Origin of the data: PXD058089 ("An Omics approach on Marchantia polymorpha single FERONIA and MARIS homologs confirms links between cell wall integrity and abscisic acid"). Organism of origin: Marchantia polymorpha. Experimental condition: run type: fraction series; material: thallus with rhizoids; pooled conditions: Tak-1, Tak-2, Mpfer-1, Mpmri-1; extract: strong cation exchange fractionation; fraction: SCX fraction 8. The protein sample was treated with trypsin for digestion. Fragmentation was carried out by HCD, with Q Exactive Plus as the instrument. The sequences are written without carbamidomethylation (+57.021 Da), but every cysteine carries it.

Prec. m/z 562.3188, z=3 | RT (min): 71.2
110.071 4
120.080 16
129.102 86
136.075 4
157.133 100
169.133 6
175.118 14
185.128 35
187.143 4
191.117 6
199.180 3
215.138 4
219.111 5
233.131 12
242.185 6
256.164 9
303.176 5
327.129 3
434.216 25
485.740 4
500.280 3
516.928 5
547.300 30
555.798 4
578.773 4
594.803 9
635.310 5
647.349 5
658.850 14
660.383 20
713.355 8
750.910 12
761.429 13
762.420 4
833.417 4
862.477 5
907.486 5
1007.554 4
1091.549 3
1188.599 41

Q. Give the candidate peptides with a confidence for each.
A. AIALKPNDTTLIMQR
How sure: 0.99

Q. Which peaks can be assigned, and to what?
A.
a2: 157.133
y10: 1188.599
b2: 185.128
y4: 547.300
y3: 434.216
y5: 660.383
y11²⁺: 658.850
y1: 175.118
y6: 761.429
y13²⁺: 750.910
b3: 256.164
y10²⁺: 594.803
internal LK: 242.185
b9-NH3: 907.486
y2: 303.176
y7: 862.477
internal TL: 215.138
b10-H2O: 1007.554
internal TL-CO: 187.143
y9: 1091.549
internal PND: 327.129

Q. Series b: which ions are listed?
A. b2 and b3.

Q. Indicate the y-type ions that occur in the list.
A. y1, y2, y3, y4, y5, y6, y7, y9, y10, y11 and y13.

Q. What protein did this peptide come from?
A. Uncharacterized protein (AXG93_891s1010, A0A176VLT1), residues 466 to 480; the same sequence is also encoded elsewhere (other genes: 1).